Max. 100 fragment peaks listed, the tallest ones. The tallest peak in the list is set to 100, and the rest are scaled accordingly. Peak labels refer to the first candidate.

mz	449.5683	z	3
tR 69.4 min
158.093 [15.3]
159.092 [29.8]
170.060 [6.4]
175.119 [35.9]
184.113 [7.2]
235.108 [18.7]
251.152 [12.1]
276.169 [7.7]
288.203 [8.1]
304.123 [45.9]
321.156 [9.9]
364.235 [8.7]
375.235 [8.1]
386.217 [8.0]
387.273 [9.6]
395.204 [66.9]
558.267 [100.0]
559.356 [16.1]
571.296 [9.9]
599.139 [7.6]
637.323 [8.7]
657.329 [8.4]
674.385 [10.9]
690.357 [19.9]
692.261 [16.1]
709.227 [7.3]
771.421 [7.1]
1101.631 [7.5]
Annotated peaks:
175.119	y1 +R
395.204	y3 +GY
558.267	y4 +Y
657.329	y5 +V
276.169	b2 +FK
690.357	b5 +LDW
158.093	y1-NH3
321.156	y2-NH3
771.421	b6-H2O
386.217	b6-H2O^2
159.092	W immonium
Top candidate: FKLDWVYGYR
Reliability: 99%
Modified residues: none
Chemical formula: C67H91N15O15
Monoisotopic mass: 1345.6819 Da
Mass error: +0.9 ppm
Explained intensity: 60%
Bond coverage: 5 of 9
Protein's organism: Bos taurus
Observed mass: 1345.683 Da
Order taken from the database: F1-K2, L3-W5, G8-Y9

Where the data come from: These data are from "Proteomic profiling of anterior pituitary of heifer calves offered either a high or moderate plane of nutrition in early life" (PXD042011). The sample derives from Bos taurus. The study asks how an enhanced plane of nutrition in early life affects the anterior pituitary proteome of heifer calves. Calves were fed a high or moderate plane of nutrition from 3 to 21 weeks of age. Anterior pituitary tissue was then harvested for label-free proteomics. Experimental condition: material: anterior pituitary; treatment: high plane of nutrition; time: 21 weeks of age. Proteolysis was carried out with trypsin. Fragmentation by HCD; spectra measured on Q Exactive HF.